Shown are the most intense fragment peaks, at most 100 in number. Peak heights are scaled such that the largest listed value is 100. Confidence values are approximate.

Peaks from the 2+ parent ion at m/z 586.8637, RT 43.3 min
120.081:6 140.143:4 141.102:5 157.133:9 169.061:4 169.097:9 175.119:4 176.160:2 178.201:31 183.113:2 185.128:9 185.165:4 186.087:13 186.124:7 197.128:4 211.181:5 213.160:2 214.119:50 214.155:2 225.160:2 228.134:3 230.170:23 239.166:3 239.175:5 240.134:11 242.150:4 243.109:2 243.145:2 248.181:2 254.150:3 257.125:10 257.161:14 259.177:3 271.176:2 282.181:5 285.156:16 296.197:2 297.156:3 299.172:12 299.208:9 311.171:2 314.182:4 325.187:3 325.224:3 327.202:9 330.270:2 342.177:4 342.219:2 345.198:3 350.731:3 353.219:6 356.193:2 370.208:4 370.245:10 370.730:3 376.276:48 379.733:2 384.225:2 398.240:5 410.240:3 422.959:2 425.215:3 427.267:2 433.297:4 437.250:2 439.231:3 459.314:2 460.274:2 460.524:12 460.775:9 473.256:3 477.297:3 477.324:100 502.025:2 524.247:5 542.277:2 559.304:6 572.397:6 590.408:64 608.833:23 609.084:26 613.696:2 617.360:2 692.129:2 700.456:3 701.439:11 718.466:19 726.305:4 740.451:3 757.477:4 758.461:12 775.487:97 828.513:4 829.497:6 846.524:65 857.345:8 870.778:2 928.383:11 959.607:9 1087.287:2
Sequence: GGVLAGQLTK[TMT6plex]
Posterior probability: 0.99
Molecular formula: C49[13C]4H94N13[15N]O15; Monoisotopic mass: 1171.7128 Da; Precursor error: +0.1 ppm; Matched intensity: 65%; Organism: Mus musculus; Order not shown by the fragments: G1-V3
Interpreted peaks: 477.324 is y_2, 775.487 is y_5, 846.524 is y_6, 590.408 is y_3, 214.119 is b_3, 376.276 is y_1, 230.170 is tag ion, 718.466 is y_4, 186.087 is internal GQ, 299.172 is internal GQL, 758.461 is y_5-NH3, 701.439 is y_4-NH3, 370.245 is a_5, 257.125 is internal AGQ, 157.133 is internal LA-CO, 299.208 is a_4, 959.607 is y_7, 327.202 is b_4, 185.128 is internal LA, 186.124 is a_3, 572.397 is y_3-H2O, 829.497 is y_6-NH3, 398.240 is b_5, 757.477 is y_5-H2O, 370.208 is internal LAGQ, 828.513 is y_6-H2O, 185.165 is internal VL-CO, 242.150 is internal QL, 700.456 is y_4-H2O, 437.250 is b_6-H2O, 459.314 is y_2-H2O, 213.160 is internal VL, 214.155 is internal QL-CO, 379.733 is y_5-NH3^2

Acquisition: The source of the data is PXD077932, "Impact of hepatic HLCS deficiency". The specimen is from Mus musculus. Recorded for this sample: run type: fraction series; material: liver; genotype: Hlcs floxed; time: 24 h fasted; tmt mix: eGFP-injected control and iCre-injected Hlcs liver knockout; fraction: 13. Protein cleavage by trypsin. MS2 spectra: HCD, acquired on Orbitrap Fusion Lumos.